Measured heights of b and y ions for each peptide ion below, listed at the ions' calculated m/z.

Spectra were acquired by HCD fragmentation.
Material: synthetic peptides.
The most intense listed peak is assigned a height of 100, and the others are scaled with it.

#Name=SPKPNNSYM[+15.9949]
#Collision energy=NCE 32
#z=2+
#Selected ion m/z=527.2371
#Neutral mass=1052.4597
m/z (Th),RA,Ion
166.053,100.0,y1
185.092,9.9,b2
313.187,11.0,b3
319.666,3.3,b6++
329.117,25.5,y2
363.182,4.5,b7++
410.240,0.7,b4
416.149,2.3,y3
444.714,1.3,b8++
483.721,2.3,y8++
524.283,4.5,b5
638.326,13.5,b6
644.234,0.5,y5
725.358,24.2,b7
741.287,6.5,y6
869.382,4.6,y7
888.421,19.3,b8
966.435,0.6,y8

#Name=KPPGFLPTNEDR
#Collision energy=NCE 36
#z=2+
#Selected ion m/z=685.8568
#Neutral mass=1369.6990
m/z (Th),RA,Ion
175.119,21.9,y1
226.155,11.2,b2
290.146,10.7,y2
366.170,3.0,y6++
419.188,1.3,y3
422.712,1.2,y7++
527.298,0.7,b5
533.231,2.0,y4
573.283,17.6,y10++
621.809,74.3,y11++
634.279,2.5,y5
640.382,1.6,b6
731.332,62.8,y6
844.416,14.6,y7
991.484,7.2,y8
1048.506,26.5,y9
1081.568,0.6,b10
1145.559,100.0,y10
1242.611,8.2,y11

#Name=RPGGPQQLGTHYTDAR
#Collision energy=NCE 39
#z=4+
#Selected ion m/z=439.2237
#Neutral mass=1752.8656
m/z (Th),RA,Ion
175.119,14.8,y1
181.095,0.7,y3++
233.132,4.3,b5++
246.156,85.0,y2
254.161,9.7,b2
297.161,4.3,b6++
311.183,9.3,b3
361.183,5.9,y3
361.191,5.9,b7++
368.204,100.0,b4
381.680,12.2,y6++
432.204,2.1,y7++
460.715,5.0,y8++
462.231,13.7,y4
465.257,6.4,b5
593.315,14.6,b6
625.294,32.5,y5
721.374,4.5,b7
762.353,9.0,y6
863.401,2.1,y7
920.422,6.9,y8
1033.506,1.0,y9

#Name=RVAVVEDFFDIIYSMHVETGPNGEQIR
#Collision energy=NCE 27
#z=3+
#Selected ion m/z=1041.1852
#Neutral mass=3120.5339
m/z (Th),RA,Ion
175.119,25.6,y1
416.262,9.6,y3
426.282,5.6,b4
589.796,13.3,b10++
646.338,16.7,b11++
668.834,34.1,y12++
702.880,17.8,b12++
769.420,17.8,b7
777.870,13.3,y14++
813.421,22.8,y7
827.927,6.0,b14++
859.402,13.2,y15++
870.443,39.1,y8
915.944,13.0,y16++
961.977,59.1,b16++
971.490,43.1,y9
972.486,39.0,y17++
1011.511,50.6,b17++
1076.033,37.0,b18++
1100.533,100.0,y10
1126.556,23.8,b19++
1155.067,14.7,b20++
1177.068,17.7,y20++
1178.584,47.1,b10
1199.601,55.8,y11
1260.615,6.2,b22++
1291.668,26.7,b11
1336.660,33.8,y12
1353.647,8.4,b24++
1404.752,17.5,b12
1417.676,5.1,b25++
1467.701,11.8,y13
1474.218,9.3,b26++
1554.733,12.7,y14
1567.816,7.1,b13
1717.796,9.5,y15
1785.888,15.9,b15

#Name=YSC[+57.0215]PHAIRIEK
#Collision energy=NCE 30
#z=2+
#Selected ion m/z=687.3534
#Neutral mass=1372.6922
m/z (Th),RA,Ion
147.113,9.5,y1
251.103,7.1,b2
276.155,3.9,y2
389.239,3.5,y3
411.133,13.3,b3
433.764,29.7,y7++
482.290,50.2,y8++
493.237,3.9,b8++
545.341,18.3,y4
562.306,41.0,y9++
605.822,32.7,y10++
614.301,22.1,b10++
645.245,7.9,b5
658.425,20.9,y5
716.282,10.5,b6
729.462,31.6,y6
829.366,7.1,b7
866.521,16.4,y7
963.573,100.0,y8
985.467,2.8,b8
1098.551,2.5,b9
1123.604,7.3,y9
1227.594,2.5,b10

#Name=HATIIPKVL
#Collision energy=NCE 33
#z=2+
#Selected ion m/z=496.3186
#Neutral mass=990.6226
m/z (Th),RA,Ion
132.102,26.5,y1
209.103,78.6,b2
231.170,23.4,y2
310.151,19.5,b3
359.265,11.1,y3
423.235,43.6,b4
430.771,15.6,b8++
456.318,52.7,y4
536.319,100.0,b5
569.402,8.1,y5
633.372,4.0,b6
761.467,4.3,b7
783.534,8.1,y7
854.571,6.3,y8

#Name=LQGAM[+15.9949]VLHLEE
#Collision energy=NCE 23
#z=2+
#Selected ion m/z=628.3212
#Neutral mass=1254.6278
m/z (Th),RA,Ion
148.060,3.7,y1
242.150,60.5,b2
277.103,9.9,y2
299.171,4.8,b3
370.203,4.6,y6++
370.208,4.6,b4
390.187,4.3,y3
433.731,2.8,b8++
490.273,3.8,b9++
527.246,10.7,y4
554.795,37.2,b10++
571.779,27.4,y10++
616.312,3.2,b6
640.330,6.7,y5
729.396,2.6,b7
739.398,5.7,y6
866.455,6.1,b8
886.434,7.7,y7
957.471,5.0,y8
979.539,13.4,b9
1014.492,100.0,y9
1108.582,2.1,b10

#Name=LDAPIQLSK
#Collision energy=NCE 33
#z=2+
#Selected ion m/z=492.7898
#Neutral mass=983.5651
m/z (Th),RA,Ion
147.113,18.0,y1
229.118,100.0,b2
234.145,6.8,y2
300.155,9.2,b3
343.216,36.3,y6++
347.229,10.1,y3
378.734,7.1,y7++
397.208,2.7,b4
475.287,14.4,y4
588.372,15.4,y5
638.351,3.7,b6
685.424,54.7,y6
871.488,21.6,y8

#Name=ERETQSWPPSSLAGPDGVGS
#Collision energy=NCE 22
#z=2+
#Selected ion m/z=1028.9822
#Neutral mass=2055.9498
m/z (Th),RA,Ion
531.241,8.7,y6
588.262,22.2,y7
644.300,5.7,b5
659.299,11.5,y8
731.332,2.5,b6
772.384,2.1,y9
859.416,2.5,y10
869.905,2.2,b16++
898.416,4.9,b17++
917.411,100.0,b7
947.950,26.1,b18++
976.461,7.7,b19++
1014.464,5.3,b8
1043.500,5.2,y12
1140.553,78.1,y13
1198.549,2.2,b10
1326.632,2.1,y14
1398.665,5.9,b12
1413.664,1.8,y15
1469.702,9.3,b13

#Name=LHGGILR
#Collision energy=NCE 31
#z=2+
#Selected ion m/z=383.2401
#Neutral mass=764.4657
m/z (Th),RA,Ion
175.119,42.8,y1
251.150,31.2,b2
288.203,3.2,y2
308.172,1.2,b3
326.698,84.6,y6++
365.193,6.3,b4
401.287,1.0,y3
458.309,8.5,y4
478.277,3.0,b5
515.330,100.0,y5

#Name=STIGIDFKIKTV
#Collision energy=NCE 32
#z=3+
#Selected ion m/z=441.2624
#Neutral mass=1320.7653
m/z (Th),RA,Ion
118.086,44.9,y1
189.087,100.0,b2
219.134,73.0,y2
294.708,7.6,y5++
347.229,53.0,y3
359.193,6.3,b4
368.242,42.4,y6++
425.755,35.1,y7++
460.313,36.8,y4
482.297,22.8,y8++
510.808,90.0,y9++
567.350,22.7,y10++
588.408,50.0,y5
735.476,45.0,y6
850.503,97.5,y7
963.587,6.8,y8
1020.609,48.2,y9